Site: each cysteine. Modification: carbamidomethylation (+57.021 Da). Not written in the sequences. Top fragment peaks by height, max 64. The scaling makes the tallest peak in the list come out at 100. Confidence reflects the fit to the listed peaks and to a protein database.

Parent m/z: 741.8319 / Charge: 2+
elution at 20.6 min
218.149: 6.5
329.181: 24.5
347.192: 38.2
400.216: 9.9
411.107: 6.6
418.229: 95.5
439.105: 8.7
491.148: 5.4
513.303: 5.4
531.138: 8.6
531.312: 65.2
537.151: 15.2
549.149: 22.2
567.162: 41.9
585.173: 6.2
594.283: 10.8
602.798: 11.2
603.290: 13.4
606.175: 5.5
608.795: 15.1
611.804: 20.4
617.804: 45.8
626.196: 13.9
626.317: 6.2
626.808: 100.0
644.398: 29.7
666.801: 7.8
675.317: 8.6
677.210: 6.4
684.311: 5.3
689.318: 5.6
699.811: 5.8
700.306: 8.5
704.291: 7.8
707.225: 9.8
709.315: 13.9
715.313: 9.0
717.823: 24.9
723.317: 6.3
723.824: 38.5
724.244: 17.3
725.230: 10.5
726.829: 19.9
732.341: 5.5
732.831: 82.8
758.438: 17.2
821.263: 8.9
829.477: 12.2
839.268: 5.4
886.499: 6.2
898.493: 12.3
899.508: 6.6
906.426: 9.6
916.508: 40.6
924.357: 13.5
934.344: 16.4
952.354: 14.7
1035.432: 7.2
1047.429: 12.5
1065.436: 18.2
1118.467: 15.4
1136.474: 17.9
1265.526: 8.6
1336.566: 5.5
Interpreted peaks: none
Best hit: no reliable match

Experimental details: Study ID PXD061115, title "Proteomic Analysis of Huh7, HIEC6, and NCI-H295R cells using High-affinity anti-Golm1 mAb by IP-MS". The biological material was derived from Homo sapiens. Recorded for this sample: strain: NCI-H295R; treatment: anti-Golm1 (GP73) antibody pull-down; extract: immunoprecipitation. Digestion enzyme: trypsin. Acquisition instrument: Bruker Daltonics timsTOF series.